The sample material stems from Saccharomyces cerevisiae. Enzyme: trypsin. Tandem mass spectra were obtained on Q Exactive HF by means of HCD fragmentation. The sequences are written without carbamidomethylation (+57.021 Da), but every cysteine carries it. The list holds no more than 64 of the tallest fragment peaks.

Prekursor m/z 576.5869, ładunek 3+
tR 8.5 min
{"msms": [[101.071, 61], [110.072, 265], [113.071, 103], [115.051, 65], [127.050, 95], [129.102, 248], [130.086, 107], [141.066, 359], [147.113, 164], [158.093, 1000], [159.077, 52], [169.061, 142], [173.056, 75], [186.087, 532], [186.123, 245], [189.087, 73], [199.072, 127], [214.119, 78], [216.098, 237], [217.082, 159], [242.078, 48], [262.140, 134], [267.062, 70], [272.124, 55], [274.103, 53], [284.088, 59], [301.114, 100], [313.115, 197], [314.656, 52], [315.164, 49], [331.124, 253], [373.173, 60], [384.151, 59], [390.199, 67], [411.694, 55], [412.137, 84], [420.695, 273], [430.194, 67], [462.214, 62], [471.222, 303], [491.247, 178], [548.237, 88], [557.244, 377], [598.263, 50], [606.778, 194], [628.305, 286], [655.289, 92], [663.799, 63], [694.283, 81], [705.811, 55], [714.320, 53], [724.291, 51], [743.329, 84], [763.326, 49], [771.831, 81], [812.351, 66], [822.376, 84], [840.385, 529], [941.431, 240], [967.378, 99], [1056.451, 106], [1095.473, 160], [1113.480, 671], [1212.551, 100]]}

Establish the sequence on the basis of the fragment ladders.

Precursor record: m/z 576.5869 | charge 3+ | neutral mass 1726.739 Da.

The y series is read from the C-terminus and starts from water plus a proton (19.018):
y1 147.113: +128.095 = K
y2 262.140: +115.027 = D
y3 390.199: +128.059 = Q
y4 491.247: +101.048 = T
y5 628.305: +137.058 = H
y6 743.329: +115.024 = D
y7 840.385: +97.056 = P
y8 941.431: +101.046 = T
y9 1056.451: +115.020 = D
y10 1113.480: +57.029 = G
y11 1212.551: +99.071 = V
Spacing between the final y ion and MH+: 515.20 = a gap, not read here

b ladder from the N-terminus, baseline proton = 1.007:
b2 186.087: +185.080 = possibly A + N, or G + Q
b3 301.114: +115.027 = D

From b 301.114, y 1212.551 and the neutral mass: 215.09 = possibly N + T, or Q + S

What the steps support is (185.080 Da)D(215.09 Da)VGDTPDHTQDK; they leave the rest open.

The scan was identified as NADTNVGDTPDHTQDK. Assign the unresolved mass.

- NA: calculated 185.080, observed 185.080
- TN: calculated 215.091, observed 215.09
Calculated mass 1726.739 Da; observed 1726.739 Da.

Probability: 99%
Labelled peaks: Imm-Q = 101.071; Imm-H = 110.072; y1-H2O = 129.102; y1-NH3 = 130.086; y1 = 147.113; a2 = 158.093; b2-NH3 = 169.061; internal GD = 173.056; b2 = 186.087; internal NV-CO = 186.123; internal DT-CO = 189.087; internal DT-H2O = 199.072; internal NV = 214.119; internal TN = 216.098; internal DT = 217.082; y2 = 262.140; internal VGD = 272.124; internal GDT = 274.103; b3-NH3 = 284.088; b3 = 301.114; internal DTN-H2O = 313.115; y5(2+) = 314.656; internal TNV = 315.164; internal DTN = 331.124; y3-NH3 = 373.173; b4-H2O = 384.151; y3 = 390.199; y7-H2O(2+) = 411.694; y7(2+) = 420.695; internal DTNV = 430.194; y8-H2O(2+) = 462.214; y8(2+) = 471.222; y4 = 491.247; y10-H2O(2+) = 548.237; y10(2+) = 557.244; y11-NH3(2+) = 598.263; y11(2+) = 606.778; y5 = 628.305; y12-NH3(2+) = 655.289; y12(2+) = 663.799; internal PDHTQD = 694.283; y13-NH3(2+) = 705.811; y13(2+) = 714.320; y6 = 743.329; y14-NH3(2+) = 763.326; y14(2+) = 771.831; y7-H2O = 822.376; y7 = 840.385; y8 = 941.431; y9 = 1056.451; y10-H2O = 1095.473; y10 = 1113.480; y11 = 1212.551